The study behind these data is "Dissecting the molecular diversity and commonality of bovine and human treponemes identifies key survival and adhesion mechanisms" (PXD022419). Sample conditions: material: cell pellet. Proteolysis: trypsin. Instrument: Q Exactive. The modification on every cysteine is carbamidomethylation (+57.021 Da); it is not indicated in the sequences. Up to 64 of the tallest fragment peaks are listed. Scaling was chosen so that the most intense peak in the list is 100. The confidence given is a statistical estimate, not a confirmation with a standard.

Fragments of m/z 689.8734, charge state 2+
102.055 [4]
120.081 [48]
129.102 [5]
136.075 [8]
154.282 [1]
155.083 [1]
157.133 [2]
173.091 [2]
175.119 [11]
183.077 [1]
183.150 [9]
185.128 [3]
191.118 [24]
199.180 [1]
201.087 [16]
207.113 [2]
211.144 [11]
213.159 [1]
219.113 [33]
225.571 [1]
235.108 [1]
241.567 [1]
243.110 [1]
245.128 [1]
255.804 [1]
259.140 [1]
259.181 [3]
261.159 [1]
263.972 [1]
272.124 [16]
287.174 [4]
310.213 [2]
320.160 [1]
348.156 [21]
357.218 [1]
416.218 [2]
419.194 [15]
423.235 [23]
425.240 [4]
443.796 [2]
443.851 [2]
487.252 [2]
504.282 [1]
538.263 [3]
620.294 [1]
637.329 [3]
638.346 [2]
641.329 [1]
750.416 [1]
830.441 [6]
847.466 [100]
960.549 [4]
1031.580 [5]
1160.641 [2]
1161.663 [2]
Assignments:
y1	175.12
y3	423.24
y4	538.26
y5	637.33
y6	750.42
y7	847.47
y8	960.55
y9	1031.58
y10	1160.64
b2	219.11
b3	348.16
b4	419.19
y2-NH3	259.14
y7-NH3	830.44
a2	191.12
a3	320.16
int(AI-CO)	157.13
int(AE-CO)	173.09
int(AE-H2O)	183.08
int(IP-CO)	183.15
int(AI)	185.13
int(AE)	201.09
int(IP)	211.14
int(IV)	213.16
int(AEA)	272.12
int(PIV)	310.21
int(PIVD)	425.24
immonium E	102.06
immonium F	120.08
Best match: FAEAIPIVDFTR
Estimated probability: 0.99
PTMs: none; Calculated monoisotopic mass: 1377.7293 Da; Precursor mass error: +2.2 ppm; Intensity explained: 88%; Cleavages seen: 9 of 11; Precursor neutral mass: 1377.732 Da; Order not shown by the fragments: F1-A2, F10-T11